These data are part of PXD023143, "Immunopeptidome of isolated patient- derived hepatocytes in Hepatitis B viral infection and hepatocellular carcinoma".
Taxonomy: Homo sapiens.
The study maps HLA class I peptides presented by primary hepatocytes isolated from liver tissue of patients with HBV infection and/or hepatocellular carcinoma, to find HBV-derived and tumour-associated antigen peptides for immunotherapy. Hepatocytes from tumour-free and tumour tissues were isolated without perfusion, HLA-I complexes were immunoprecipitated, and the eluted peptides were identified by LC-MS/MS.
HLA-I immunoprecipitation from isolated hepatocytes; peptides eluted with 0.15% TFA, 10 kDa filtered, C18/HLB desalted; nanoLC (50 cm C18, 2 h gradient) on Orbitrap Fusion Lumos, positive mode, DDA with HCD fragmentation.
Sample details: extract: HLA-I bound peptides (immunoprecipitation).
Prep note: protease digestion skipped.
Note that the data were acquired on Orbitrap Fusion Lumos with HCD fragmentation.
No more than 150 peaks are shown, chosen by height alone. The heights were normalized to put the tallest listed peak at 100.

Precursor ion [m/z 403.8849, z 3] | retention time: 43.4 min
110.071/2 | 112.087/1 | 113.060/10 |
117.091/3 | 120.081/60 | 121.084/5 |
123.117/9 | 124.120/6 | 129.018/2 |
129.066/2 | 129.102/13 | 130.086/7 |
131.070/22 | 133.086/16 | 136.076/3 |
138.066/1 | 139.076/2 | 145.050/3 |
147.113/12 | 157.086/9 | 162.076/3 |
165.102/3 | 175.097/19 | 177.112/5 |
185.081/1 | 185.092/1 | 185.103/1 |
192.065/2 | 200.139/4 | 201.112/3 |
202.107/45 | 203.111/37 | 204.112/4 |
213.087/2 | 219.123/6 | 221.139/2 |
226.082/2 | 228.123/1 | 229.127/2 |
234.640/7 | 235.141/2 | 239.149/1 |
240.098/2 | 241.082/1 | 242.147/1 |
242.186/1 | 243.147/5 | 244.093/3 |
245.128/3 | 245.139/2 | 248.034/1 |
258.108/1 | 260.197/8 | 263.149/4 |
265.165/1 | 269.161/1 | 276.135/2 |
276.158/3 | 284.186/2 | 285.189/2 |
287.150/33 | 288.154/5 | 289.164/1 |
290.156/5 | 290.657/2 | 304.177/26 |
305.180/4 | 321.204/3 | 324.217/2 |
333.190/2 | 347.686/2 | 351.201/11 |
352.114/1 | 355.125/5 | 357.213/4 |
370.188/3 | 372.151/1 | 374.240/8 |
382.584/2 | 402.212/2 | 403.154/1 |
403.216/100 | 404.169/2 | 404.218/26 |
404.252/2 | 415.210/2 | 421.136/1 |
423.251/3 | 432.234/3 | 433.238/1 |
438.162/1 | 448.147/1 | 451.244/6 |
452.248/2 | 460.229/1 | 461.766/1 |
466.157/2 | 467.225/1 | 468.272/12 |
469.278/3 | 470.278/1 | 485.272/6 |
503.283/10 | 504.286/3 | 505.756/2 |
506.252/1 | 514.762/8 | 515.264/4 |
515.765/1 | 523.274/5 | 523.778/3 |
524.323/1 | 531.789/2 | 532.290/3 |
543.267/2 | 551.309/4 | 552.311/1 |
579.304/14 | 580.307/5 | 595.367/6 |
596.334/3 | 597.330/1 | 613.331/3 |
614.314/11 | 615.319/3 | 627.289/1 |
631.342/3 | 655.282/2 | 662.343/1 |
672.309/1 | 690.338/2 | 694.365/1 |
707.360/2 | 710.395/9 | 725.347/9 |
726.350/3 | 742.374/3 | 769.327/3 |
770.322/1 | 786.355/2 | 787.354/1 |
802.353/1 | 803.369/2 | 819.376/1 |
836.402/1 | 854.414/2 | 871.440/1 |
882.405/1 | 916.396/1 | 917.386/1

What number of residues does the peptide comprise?
It contains 9 residues.

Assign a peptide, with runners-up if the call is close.
FRFQQENLK
Reliability: very strong
Next best: none close

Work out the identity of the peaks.
y1	147.11
y2	260.20
y3	374.24
y4	503.28
y5	631.34
y8++	531.79
b2	304.18
b3	451.24
b4	579.30
b4++	290.16
b5	707.36
b6	836.40
y1-H2O	129.10
y1-NH3	130.09
y2-H2O	242.19
y3-NH3	357.21
y4-H2O	485.27
y5-H2O	613.33
y5-NH3	614.31
y6-NH3	742.37
b2-NH3	287.15
b5-NH3	690.34
b6-NH3	819.38
a3	423.25
a4	551.31
internal EN-H2O	226.08
internal QE-H2O	240.10
internal EN	244.09
internal QE	258.11
internal FQ	276.14
internal QEN	372.15
internal RFQ	432.23
Imm-R-NH3	112.09
Imm-F	120.08
Imm-F M+1	121.08
b2-NH3 M+1	288.15
b4++ M+1	290.66
b2 M+1	305.18
internal RFQ M+1	433.24
b3 M+1	452.25
y4 M+1	504.29
y8++ M+1	532.29
a4 M+1	552.31
b4 M+1	580.31
y5-NH3 M+1	615.32